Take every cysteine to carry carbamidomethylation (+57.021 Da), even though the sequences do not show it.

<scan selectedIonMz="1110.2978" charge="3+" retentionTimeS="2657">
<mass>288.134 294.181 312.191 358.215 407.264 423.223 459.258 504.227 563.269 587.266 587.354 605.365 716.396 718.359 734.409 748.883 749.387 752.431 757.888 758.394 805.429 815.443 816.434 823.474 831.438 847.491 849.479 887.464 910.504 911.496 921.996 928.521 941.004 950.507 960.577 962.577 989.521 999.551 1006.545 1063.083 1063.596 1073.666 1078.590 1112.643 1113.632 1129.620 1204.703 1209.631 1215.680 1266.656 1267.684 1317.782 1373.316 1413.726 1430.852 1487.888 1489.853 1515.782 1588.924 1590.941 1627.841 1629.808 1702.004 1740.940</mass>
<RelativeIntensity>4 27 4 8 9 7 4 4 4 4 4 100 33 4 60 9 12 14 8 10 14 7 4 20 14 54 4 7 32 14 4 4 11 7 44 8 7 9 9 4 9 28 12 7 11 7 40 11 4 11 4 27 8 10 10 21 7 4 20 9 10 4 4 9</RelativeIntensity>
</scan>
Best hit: KLYSFIASPAMGFTLITGILMLLIEPTLFK, probability 50% or KLYSFIASPAMGFTIITGILMLLIEPTLFK, probability 50%
Identified fragments under the best match:
  294.181 y2
  312.191 int. PTL
  358.215 int. ILM
  407.264 y3
  459.258 int. PTLF
  504.227 int. PAMGF
  587.354 y5-H2O
  605.365 y5
  716.396 y6-H2O
  734.409 y6
  748.883 b14-H2O^2
  749.387 b14-NH3^2
  752.431 b6
  757.888 b14^2
  758.394 b14^2 isotope
  805.429 b15-H2O^2
  823.474 b7
  847.491 y7
  910.504 b8
  941.004 b18-H2O^2
  960.577 y8
  1006.545 b19^2
  1063.083 b20^2
  1073.666 y9
  1078.590 b10
  1204.703 y10
  1209.631 b11
  1266.656 b12
  1317.782 y11
  1413.726 b13
  1430.852 y12
  1487.888 y13
  1588.924 y14
  1627.841 b15
  1702.004 y15
  1740.940 b16

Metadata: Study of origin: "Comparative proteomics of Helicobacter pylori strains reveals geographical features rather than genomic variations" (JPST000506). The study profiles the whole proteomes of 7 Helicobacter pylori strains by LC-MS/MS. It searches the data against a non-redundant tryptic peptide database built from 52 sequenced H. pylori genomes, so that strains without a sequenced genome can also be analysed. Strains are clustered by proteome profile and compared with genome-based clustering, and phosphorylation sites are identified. Experimental condition: organism: Helicobacter pylori. The sample was digested using trypsin.